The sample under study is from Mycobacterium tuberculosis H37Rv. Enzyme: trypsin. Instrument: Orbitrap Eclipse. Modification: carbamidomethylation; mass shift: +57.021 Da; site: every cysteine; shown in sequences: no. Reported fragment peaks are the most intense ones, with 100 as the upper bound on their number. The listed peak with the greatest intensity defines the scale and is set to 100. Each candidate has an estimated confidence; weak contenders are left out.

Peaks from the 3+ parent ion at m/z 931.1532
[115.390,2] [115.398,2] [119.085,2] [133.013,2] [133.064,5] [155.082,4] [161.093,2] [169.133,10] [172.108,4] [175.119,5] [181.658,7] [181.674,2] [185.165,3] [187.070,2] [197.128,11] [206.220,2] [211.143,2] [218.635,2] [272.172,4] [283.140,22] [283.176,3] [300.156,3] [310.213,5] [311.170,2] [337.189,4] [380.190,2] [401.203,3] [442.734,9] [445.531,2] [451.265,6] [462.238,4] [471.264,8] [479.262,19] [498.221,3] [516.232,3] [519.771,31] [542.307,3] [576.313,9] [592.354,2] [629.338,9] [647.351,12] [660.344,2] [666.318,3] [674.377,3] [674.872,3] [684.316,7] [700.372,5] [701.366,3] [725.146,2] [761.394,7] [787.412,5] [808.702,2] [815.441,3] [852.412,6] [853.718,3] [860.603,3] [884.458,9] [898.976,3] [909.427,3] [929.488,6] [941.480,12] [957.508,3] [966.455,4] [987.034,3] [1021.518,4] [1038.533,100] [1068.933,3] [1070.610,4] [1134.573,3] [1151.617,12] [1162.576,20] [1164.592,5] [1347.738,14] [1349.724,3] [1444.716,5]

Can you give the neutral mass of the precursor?
Multiplying (m/z − 1.00728) by 3 gives a neutral mass of 2790.438 Da.

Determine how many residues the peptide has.
Residues: 31.

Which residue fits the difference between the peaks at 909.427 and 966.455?
The match is glycine (G): gap 57.028, residue mass 57.021.

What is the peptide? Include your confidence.
  DALTDPAPAGGPVPGQPVLPGPSASAPAGAR (very strong)

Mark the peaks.
155.082 (internal GP) | 169.133 (internal PV-CO) | 175.119 (y1) | 187.070 (b2) | 197.128 (internal PV) | 211.143 (internal LP) | 283.140 (internal PGQ) | 300.156 (b3) | 310.213 (internal PVL) | 311.170 (internal GGPV) | 337.189 (internal PAPA) | 380.190 (internal PGQP) | 401.203 (b4) | 442.734 (y10(2+)) | 462.238 (y11-H2O(2+)) | 471.264 (y5) | 479.262 (internal PVPGQ) | 498.221 (b5-H2O) | 516.232 (b5) | 519.771 (y12(2+)) | 542.307 (y6) | 576.313 (y13(2+)) | 629.338 (y7) | 666.318 (b7-H2O) | 674.377 (y15(2+)) | 684.316 (b7) | 700.372 (y8) | 787.412 (y9) | 815.441 (y18(2+)) | 852.412 (b9) | 884.458 (y10) | 909.427 (b10) | 941.480 (y11) | 966.455 (b11) | 1021.518 (y12-NH3) | 1038.533 (y12) | 1151.617 (y13) | 1162.576 (b13) | 1347.738 (y15) | 1444.716 (b16)

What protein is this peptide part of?
Probable conserved proline, glycine, valine-rich secreted protein (Rv1435c, O06823), residues 172 to 202.